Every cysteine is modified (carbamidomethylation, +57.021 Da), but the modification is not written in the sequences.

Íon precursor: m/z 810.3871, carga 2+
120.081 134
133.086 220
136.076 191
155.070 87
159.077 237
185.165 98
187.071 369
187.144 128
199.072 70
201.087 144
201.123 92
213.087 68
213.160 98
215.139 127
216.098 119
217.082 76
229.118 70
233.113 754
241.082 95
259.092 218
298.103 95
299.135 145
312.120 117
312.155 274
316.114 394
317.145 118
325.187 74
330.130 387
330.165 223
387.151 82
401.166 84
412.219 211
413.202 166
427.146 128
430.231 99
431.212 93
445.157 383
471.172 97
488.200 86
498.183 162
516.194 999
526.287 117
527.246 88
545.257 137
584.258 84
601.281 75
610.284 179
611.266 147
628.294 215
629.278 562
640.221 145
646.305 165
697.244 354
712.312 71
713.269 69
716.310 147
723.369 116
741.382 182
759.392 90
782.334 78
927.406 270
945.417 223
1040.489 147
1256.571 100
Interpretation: DAEEAISQTIDTIVD (prob. 0.99)
Theoretical neutral mass: 1618.7574 Da
Error: +1.4 ppm
Intensity explained: 70%
Cleavage: one end was not made by the enzyme
Order not fixed by the main ion series: D1-A2, Q8-T9, I10-I13, V14-D15
Fragment assignments: 159.077 a_2 | 185.165 internal IV-28 | 187.071 b_2 | 187.144 internal TI-28 | 199.072 internal DT-18 | 201.087 internal AE | 201.123 internal IS | 213.160 internal IV | 215.139 internal TI | 216.098 internal SQ | 217.082 internal DT | 229.118 internal ID | 233.113 y_2 | 241.082 internal EE-18 | 259.092 internal EE | 298.103 b_3-18 | 299.135 internal SQT-18 | 312.120 internal AEE-18 | 312.155 internal TID-18 | 316.114 b_3 | 317.145 internal SQT | 330.130 internal AEE | 330.165 internal TID | 401.166 internal AEEA | 427.146 b_4-18 | 430.231 internal ISQT | 431.212 internal TIDT | 445.157 b_4 | 488.200 a_5 | 498.183 b_5-18 | 516.194 b_5 | 601.281 a_6 | 611.266 b_6-18 | 629.278 b_6 | 716.310 b_7 | 927.406 b_9-18 | 945.417 b_9 | 1040.489 b_10-18 | 1256.571 b_12-18

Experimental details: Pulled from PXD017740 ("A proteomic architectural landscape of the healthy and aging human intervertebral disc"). Taxonomy: Homo sapiens. Spatial proteomics of human lumbar intervertebral discs from a young and an aged cadaver, sampling 11 locations (outer and inner annulus fibrosus, nucleus pulposus and transition zone) across three disc levels to build a reference proteome and describe age-related changes. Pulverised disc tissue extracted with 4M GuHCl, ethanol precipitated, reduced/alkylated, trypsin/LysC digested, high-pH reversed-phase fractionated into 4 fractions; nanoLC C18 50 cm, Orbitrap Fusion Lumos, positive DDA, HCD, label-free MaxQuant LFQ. Conditions of this sample: material: intervertebral disc; extract: 4M guanidine hydrochloride extract, tryptic peptides; fraction: high pH reversed-phase fraction 2. Protease: trypsin. Instrument: Orbitrap Fusion Lumos, HCD.